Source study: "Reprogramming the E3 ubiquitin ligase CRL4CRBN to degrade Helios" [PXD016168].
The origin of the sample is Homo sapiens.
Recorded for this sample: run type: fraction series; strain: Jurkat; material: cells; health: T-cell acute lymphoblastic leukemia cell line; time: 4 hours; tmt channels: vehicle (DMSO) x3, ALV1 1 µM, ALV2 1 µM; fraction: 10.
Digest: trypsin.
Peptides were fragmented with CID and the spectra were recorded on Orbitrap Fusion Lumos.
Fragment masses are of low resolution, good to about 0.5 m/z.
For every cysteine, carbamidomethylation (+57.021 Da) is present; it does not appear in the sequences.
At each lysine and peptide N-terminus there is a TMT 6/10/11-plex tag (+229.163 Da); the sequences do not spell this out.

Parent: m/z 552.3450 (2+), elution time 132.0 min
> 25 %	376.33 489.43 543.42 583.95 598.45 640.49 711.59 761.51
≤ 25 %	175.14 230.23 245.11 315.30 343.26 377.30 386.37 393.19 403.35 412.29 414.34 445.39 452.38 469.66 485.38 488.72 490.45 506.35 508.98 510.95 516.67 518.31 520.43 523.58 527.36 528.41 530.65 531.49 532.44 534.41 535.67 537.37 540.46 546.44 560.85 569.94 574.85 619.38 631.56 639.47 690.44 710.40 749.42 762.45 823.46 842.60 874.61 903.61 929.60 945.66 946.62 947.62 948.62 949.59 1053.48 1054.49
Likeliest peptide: IAALM[Oxidation]LAR - fairly high, 95%
Monoisotopic mass: 1102.6735 Da
Bonds covered: 5 of 7
Protein match: Coiled-coil domain-containing protein 177 (CCDC177, Q9NQR7)
Location: 341-348
Precursor neutral mass: 1102.675 Da
Labelled peaks: y1 = 175.14 | y4 = 506.35 | y5 = 619.38 | y6 = 690.44 | y7 = 761.51 | b1 = 343.26 | b2 = 414.34 | b3 = 485.38 | b4 = 598.45 | b7 = 929.60 | a1 = 315.30 | a2 = 386.37 | prec-H2O++ = 543.42 | y7 isotope = 762.45